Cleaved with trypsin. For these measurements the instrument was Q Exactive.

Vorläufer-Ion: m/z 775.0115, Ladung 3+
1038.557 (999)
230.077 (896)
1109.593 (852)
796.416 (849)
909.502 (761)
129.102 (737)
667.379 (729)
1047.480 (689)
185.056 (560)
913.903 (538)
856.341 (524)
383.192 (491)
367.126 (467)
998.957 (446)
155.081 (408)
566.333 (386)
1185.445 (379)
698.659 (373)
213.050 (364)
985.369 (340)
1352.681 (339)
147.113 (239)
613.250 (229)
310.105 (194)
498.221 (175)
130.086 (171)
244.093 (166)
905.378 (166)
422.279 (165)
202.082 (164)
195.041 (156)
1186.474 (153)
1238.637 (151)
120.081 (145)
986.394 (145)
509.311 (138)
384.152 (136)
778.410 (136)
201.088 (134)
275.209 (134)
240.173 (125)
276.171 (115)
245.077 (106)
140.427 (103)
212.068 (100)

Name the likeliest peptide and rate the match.
DNPGLDDDENEAELETGSFKK, probability 99%

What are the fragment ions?
120.08 Imm-F, 129.10 y1-H2O, 130.09 y1-NH3, 147.11 y1, 155.08 int. PG, 201.09 int. EA, 202.08 a2, 212.07 b2-H2O, 213.05 b2-NH3, 230.08 b2, 244.09 int. EN, 245.08 int. DE, 275.21 y2, 276.17 int. FK, 310.11 b3-NH3, 367.13 b4-NH3, 383.19 int. PGLD, 384.15 b4, 422.28 y3, 498.22 int. PGLDD, 509.31 y4, 566.33 y5, 613.25 int. PGLDDD, 667.38 y6, 698.66 y19+++, 778.41 y7-H2O, 796.42 y7, 905.38 y16-NH3++, 909.50 y8, 913.90 y16++, 998.96 y18++, 1038.56 y9, 1047.48 y19++, 1109.59 y10, 1238.64 y11, 1352.68 y12